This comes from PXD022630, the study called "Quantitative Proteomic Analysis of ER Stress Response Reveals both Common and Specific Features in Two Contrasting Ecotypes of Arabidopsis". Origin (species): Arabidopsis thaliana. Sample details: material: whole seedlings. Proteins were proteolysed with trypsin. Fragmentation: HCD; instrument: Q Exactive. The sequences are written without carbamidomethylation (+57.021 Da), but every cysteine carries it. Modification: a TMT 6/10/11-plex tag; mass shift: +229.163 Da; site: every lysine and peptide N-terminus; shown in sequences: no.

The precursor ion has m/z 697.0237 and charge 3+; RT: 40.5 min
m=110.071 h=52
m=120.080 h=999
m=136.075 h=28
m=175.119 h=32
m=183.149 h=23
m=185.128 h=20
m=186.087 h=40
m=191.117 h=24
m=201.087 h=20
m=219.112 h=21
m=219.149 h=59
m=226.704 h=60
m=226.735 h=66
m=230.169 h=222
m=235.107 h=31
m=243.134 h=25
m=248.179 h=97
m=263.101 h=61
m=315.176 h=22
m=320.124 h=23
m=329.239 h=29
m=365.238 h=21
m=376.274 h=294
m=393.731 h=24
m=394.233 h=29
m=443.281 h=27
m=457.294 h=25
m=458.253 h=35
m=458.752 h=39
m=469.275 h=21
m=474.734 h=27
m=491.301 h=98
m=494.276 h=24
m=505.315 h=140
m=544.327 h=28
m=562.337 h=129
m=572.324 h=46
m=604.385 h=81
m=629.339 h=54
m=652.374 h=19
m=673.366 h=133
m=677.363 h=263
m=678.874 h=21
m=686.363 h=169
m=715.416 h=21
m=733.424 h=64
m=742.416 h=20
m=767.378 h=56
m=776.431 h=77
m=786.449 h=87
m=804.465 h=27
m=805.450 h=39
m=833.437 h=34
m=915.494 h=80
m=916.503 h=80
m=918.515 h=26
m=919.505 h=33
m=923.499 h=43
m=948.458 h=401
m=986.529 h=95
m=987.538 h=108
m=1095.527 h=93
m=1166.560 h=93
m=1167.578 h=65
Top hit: VNEGGFDFAFVDADK
Conf.: 99%
Modified residues: only the fixed ones; Elemental formula: C90[13C]8H143N19[15N]2O29; Monoisotopic mass: 2088.0570 Da; Error: -3.7 ppm; Share of listed intensity explained: 63%; Bond coverage: 14 of 14; Protein match: Probable caffeoyl-CoA O-methyltransferase At4g26220 (At4g26220, Q9C5D7); Location: 138-152; Stretches of unproven order: none
Labelled peaks: imm F at 120.080; int(FA-CO) at 191.117; int(FA) at 219.112; tag ion at 230.169; int(FD-CO) at 235.107; int(FD) at 263.101; int(GFD) at 320.124; b1 at 329.239; y1 at 376.274; b2 at 443.281; y2 at 491.301; a3 at 544.327; y3 at 562.337; b3 at 572.324; b4 at 629.339; y4 at 677.363; b5 at 686.363; y5 at 776.431; b6 at 833.437; y6 at 923.499; b7 at 948.458; b8 at 1095.527; b9 at 1166.560; b9 iso1 at 1167.578